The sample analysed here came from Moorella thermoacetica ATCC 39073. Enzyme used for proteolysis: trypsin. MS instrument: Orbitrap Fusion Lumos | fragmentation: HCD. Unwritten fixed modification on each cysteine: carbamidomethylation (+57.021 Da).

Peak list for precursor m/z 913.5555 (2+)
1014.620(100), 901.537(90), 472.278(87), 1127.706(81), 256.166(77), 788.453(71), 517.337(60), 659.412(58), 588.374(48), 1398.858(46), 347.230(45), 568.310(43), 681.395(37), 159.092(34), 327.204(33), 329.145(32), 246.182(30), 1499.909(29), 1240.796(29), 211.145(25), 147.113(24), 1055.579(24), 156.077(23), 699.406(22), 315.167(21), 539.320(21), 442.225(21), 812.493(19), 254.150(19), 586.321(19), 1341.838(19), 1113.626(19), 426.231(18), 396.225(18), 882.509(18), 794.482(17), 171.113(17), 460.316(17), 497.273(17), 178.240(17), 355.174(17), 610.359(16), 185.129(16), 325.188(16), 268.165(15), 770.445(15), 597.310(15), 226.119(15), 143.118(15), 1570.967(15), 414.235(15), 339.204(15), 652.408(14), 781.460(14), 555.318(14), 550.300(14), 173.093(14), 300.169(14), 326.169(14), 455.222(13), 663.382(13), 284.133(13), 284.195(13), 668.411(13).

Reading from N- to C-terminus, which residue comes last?
K, lysine.

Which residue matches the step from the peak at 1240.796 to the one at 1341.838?
Observed 101.042, residue mass 101.048, matched to threonine (T).

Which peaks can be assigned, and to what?
GL-28 internal	143.118
y1	147.113
GL internal	171.113
AT internal	173.093
AI internal	185.129
y2	246.182
b3	256.166
b4	327.204
EAAG internal	329.145
y3	347.230
y4	460.316
y5	517.337
b7-18	568.310
b7	586.321
y6	588.374
y7	659.412
b8-18	681.395
b8	699.406
y8-18	770.445
y8	788.453
b9-18	794.482
b9	812.493
y9	901.537
y10	1014.620
y11	1127.706
y12	1240.796
y13	1341.838
y14	1398.858
y15	1499.909

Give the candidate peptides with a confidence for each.
AAIATGTLLLLEAAGLTVK
Estimated probability: 0.99
Runners-up: none